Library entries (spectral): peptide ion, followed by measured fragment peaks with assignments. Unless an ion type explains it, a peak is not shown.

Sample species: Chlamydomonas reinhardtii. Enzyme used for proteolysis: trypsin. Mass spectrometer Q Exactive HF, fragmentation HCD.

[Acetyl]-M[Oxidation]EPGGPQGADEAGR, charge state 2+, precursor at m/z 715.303
155.08; 6 int PG
162.06; 5 a1
175.12; 9 y1
190.05; 55 b1
209.09; 5 int EP-H2O
212.10; 9 int PGG
226.12; 13 int PQ
227.10; 4 int EP
232.14; 11 y2
255.10; 16 b2-CH4SO
258.11; 5 int EAG
283.14; 4 int GPQ
303.18; 12 y3
319.10; 9 b2
340.16; 4 int GGPQ
414.20; 4 y4-H2O
432.22; 20 y4
437.21; 15 int PGGPQ
442.20; 12 y9-NH3^2+
450.71; 20 y9^2+
479.22; 10 y10^2+
547.25; 16 y5
556.26; 100 y12^2+
618.28; 9 y6
675.30; 70 y7
786.33; 8 y8-NH3
803.36; 9 y8
882.40; 8 y9-H2O
900.42; 36 y9
957.44; 23 y10
1014.46; 35 y11
1111.51; 81 y12
Confidence in the match: 99%